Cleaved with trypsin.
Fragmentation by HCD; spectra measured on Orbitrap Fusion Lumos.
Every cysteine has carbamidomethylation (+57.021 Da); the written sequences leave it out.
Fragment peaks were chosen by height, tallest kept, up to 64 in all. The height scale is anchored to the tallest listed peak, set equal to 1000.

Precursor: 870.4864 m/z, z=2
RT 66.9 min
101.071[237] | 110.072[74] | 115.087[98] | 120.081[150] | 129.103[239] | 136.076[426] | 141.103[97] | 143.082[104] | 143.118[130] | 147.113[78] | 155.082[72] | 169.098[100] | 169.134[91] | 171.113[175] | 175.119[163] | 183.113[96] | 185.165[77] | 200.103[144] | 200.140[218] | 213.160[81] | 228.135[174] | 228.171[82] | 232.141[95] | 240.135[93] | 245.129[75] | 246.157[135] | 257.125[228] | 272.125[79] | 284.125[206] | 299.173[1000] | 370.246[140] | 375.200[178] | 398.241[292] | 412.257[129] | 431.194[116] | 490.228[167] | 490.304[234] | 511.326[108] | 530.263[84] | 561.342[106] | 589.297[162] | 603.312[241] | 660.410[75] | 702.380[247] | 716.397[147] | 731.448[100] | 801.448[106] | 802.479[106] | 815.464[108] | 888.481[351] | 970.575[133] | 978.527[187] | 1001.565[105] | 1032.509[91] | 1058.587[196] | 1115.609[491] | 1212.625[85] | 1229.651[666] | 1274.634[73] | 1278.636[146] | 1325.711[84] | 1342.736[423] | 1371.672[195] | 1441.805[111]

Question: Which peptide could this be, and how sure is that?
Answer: VAQVLNGGLSVIVDEAR
Confidence: 99%

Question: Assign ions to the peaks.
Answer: 101.071 imm Q | 143.118 a2 | 171.113 b2 | 175.119 y1 | 185.165 VL-28 internal | 200.103 AQ internal | 200.140 QV-28 internal | 213.160 VL internal | 228.135 QV internal | 246.157 y2 | 299.173 b3 | 370.246 a4 | 375.200 y3 | 398.241 b4 | 412.257 AQVL internal | 490.228 y4 | 511.326 b5 | 589.297 y5 | 702.380 y6 | 801.448 y7 | 888.481 y8 | 1001.565 y9 | 1058.587 y10 | 1115.609 y11 | 1212.625 y12-17 | 1229.651 y12 | 1325.711 y13-17 | 1342.736 y13 | 1441.805 y14

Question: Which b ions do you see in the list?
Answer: b2, b3, b4 and b5.

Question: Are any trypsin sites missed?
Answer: None.